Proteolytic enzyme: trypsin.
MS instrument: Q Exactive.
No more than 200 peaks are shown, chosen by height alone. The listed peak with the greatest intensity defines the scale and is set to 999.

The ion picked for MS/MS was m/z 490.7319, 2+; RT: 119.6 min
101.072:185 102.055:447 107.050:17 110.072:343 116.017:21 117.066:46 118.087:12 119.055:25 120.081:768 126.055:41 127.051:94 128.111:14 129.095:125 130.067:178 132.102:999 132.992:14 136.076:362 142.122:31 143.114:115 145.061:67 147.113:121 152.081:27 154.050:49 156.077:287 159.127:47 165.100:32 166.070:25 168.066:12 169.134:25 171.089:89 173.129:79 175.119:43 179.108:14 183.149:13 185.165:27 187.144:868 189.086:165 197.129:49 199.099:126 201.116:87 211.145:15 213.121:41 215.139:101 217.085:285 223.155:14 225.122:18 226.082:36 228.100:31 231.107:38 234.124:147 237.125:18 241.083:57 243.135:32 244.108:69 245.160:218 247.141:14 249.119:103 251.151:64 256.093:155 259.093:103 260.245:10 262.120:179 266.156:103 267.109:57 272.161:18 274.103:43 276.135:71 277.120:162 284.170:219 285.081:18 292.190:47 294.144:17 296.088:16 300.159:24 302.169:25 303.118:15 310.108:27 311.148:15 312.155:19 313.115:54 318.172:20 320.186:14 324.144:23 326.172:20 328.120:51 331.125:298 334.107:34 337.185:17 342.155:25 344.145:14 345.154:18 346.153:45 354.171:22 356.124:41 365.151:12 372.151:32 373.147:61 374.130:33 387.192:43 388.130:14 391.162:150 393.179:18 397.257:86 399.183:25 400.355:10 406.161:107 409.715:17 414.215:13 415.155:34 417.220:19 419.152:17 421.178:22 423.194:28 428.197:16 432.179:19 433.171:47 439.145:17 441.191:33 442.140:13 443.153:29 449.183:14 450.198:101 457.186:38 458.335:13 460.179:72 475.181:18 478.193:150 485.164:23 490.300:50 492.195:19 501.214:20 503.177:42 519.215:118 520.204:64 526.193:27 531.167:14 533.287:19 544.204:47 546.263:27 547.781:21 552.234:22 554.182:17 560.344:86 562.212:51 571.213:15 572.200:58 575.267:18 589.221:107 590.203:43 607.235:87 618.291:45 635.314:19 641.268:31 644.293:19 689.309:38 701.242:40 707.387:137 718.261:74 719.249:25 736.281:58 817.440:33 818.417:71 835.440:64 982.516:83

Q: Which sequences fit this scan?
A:
1. SENFEELL: 0.98

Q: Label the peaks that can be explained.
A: imm(E) at 102.055; imm(F) at 120.081; y1 at 132.102; a2 at 189.086; b2 at 217.085; b3-H2O at 313.115; b3 at 331.125; int. ENF at 391.162; int. FEE at 406.161; a4 at 450.198; b4-H2O at 460.179; b4 at 478.193; int. ENFE at 520.204; b5-H2O at 589.221; b5 at 607.235; b6-NH3 at 719.249; b6 at 736.281

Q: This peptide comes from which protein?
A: Cellular retinoic acid-binding protein 2 (CRABP2, P29373), residues 13 to 20.

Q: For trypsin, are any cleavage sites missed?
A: No.